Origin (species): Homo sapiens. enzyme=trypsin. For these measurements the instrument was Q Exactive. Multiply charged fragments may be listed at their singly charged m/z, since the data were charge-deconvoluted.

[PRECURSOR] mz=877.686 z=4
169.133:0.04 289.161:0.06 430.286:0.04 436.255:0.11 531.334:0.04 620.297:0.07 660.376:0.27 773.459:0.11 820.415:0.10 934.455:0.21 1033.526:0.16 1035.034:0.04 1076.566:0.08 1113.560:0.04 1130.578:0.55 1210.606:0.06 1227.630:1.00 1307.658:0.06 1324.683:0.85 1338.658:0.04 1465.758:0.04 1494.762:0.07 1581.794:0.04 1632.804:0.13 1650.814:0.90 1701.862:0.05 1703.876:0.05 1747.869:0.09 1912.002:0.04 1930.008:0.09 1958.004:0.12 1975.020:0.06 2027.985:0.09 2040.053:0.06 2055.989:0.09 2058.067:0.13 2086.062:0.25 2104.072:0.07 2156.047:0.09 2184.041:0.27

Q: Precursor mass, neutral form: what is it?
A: Multiplying (m/z − 1.00728) by 4 gives a neutral mass of 3506.715 Da.

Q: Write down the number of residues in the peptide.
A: Residue count: 29.

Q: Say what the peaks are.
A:
- y2 +NR, 289.161
- y5 +TTE, 620.297
- y7 +SL, 820.415
- y8 +N, 934.455
- y9 +V, 1033.526
- y10 +P, 1130.578
- y11 +P, 1227.630
- y12 +P, 1324.683
- b2 +[TMT6plex]-SL, 430.286
- b3 +T, 531.334
- b4 +E, 660.376
- b5 +I, 773.459
- b8 +STD, 1076.566
- b10 +FD, 1338.658
- b11 +R, 1494.762
- b12 +S, 1581.794
- b16, 2055.989
- b17 +Q, 2184.041
- y10-NH3, 1113.560
- y11-NH3, 1210.606
- y12-NH3, 1307.658
- b13-H3PO4, 1650.814
- b14-H3PO4, 1747.869
- b16-H3PO4, 1958.004
- b17-H3PO4, 2086.062
- a16, 2027.985
- a17, 2156.047
- int(PPLQ), 436.255

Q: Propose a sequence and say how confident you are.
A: [TMT6plex]-SLTEISTDFDRSS[Phospho]PPLQPPPVNSLTTENR - fairly confident